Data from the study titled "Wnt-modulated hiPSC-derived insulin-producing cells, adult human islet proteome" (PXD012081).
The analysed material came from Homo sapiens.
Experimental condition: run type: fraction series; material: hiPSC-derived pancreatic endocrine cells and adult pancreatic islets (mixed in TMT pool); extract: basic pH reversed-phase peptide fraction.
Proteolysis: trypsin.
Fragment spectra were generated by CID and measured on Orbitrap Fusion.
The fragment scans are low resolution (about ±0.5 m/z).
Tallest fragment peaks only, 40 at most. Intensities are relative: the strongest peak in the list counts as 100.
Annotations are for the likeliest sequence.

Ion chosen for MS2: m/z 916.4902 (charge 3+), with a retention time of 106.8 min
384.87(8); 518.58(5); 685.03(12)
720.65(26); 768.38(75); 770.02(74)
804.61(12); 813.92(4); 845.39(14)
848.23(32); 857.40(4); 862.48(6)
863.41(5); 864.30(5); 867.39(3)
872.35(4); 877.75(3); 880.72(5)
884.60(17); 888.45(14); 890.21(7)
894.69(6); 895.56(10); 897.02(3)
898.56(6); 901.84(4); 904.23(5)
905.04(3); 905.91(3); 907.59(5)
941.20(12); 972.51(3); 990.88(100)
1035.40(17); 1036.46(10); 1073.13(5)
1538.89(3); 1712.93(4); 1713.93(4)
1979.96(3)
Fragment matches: 990.88 b17++ | 768.38 y5+ | 770.02 b12++ | 848.23 b14-H2O++ | 720.65 b11++ | 1035.40 y8+ | 685.03 b10++ | 804.61 b13-H2O++ or b13-NH3++ | 941.20 b16++ | 1036.46 y8+ isotope | 384.87 y5++ | 1073.13 b7+ | 1979.96 b17+ | 867.39 y6+
Potential peptides:
* [TMT6plex]-M[Oxidation]PDEPEEPVVAVSSPAVPPPTK[TMT6plex]: possible, 60%
* something unlisted: possible, 40%
Precursor neutral mass: 2746.449 Da